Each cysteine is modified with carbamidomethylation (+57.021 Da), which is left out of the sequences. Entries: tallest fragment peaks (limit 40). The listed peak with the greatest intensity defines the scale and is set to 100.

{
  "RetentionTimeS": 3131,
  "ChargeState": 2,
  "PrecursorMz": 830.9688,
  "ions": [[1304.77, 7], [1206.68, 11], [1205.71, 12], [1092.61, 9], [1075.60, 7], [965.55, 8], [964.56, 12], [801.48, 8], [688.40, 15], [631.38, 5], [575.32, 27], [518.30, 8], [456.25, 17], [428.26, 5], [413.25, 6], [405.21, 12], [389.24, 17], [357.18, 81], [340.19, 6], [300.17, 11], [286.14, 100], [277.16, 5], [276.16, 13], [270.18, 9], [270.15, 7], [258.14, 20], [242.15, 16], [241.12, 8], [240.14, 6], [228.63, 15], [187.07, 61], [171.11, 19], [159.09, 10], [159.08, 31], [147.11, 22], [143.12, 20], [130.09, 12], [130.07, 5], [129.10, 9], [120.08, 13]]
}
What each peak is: [(129.10, "y1-18"), (130.09, "y1-17"), (143.12, "AV-28 internal"), (147.11, "y1"), (159.08, "a2"), (159.09, "imm. W"), (171.11, "AV internal"), (187.07, "b2"), (242.15, "IQ internal"), (258.14, "a3"), (270.18, "VAV internal"), (276.16, "y2"), (277.16, "YL internal"), (286.14, "b3"), (300.17, "LW internal"), (357.18, "b4"), (389.24, "y3"), (405.21, "IQY internal"), (413.25, "LLW internal"), (456.25, "b5"), (518.30, "IQYL internal"), (575.32, "y4"), (688.40, "y5"), (801.48, "y6"), (964.56, "y7"), (1075.60, "y8-17"), (1092.61, "y8"), (1205.71, "y9"), (1304.77, "y10")]
Proposed peptide: DAVAVIQYLLWLEK
Certainty: firm, 99%
PTMs: none; Chemical formula: C80H125N17O21; Calculated mass: 1659.9236 Da; Precursor error: -0.3 ppm; Bond coverage: 12 of 13; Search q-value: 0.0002; Observed mass: 1659.923 Da; Residues the ladder does not order: D1-A2

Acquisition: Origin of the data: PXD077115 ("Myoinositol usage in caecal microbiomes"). Organism: Gallus gallus. Proteins were cut into peptides with trypsin. Mass spectrometer: Q Exactive HF. Fragmentation method: HCD.